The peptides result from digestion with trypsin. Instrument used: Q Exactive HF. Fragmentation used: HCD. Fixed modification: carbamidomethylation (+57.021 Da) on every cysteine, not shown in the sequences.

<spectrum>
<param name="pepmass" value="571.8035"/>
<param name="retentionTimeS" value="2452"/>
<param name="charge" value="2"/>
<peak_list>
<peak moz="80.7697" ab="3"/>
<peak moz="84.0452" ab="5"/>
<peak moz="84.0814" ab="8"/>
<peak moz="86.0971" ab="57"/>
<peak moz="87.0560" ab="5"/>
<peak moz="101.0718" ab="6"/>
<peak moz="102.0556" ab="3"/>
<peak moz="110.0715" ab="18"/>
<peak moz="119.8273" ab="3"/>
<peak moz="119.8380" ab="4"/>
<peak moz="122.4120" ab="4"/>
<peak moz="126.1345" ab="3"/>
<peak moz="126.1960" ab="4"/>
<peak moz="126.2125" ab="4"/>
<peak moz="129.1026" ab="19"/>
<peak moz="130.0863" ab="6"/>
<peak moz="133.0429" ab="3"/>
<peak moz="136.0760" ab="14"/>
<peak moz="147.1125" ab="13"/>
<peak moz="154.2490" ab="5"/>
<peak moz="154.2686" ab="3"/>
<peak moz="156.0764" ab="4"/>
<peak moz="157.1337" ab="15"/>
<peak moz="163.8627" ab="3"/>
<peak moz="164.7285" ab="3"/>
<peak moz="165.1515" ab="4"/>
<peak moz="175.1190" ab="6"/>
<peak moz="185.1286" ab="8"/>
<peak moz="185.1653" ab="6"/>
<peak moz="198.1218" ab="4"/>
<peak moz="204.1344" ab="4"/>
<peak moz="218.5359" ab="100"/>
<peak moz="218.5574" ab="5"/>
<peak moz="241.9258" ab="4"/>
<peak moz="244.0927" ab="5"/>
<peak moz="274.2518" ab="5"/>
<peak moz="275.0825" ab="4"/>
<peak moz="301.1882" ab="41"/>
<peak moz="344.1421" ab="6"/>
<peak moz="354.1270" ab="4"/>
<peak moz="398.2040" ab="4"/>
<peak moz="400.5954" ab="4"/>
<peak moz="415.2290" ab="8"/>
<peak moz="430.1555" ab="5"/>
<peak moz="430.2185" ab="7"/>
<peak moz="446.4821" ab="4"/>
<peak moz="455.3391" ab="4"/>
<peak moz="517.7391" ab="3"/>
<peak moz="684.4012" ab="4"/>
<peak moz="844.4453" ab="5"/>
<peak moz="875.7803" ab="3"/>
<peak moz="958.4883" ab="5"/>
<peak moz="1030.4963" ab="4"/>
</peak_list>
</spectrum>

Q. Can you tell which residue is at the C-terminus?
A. That is lysine (K).

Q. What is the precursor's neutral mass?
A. Evaluating 2 × (m/z − 1.00728) gives 1141.592 Da.

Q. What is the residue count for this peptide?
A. Residues: 11.

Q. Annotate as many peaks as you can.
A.
imm(L/I): 86.0971
y3: 301.1882
y1-H2O: 129.1026
a2: 157.1337
y1: 147.1125
b2: 185.1286
y4: 415.2290
imm(K-NH3): 84.0814
y1-NH3: 130.0863
y9: 958.4883
y8: 844.4453
imm(N): 87.0560
y7: 684.4012
y4-NH3: 398.2040
y2: 204.1344
imm(C(cam)): 133.0429

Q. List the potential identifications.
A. IANCLGVNPGK
Confidence: 0.99

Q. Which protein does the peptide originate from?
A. RH48588p (AIMP3, Q8MTU4), residues 29 to 39.

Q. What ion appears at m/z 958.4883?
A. The peak at m/z 958.4883 comes from y9, that is, the last 9 residues (NCLGVNPGK), charge 1+.

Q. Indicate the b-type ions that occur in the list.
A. b2.

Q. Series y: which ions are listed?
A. y1, y2, y3, y4, y7, y8 and y9.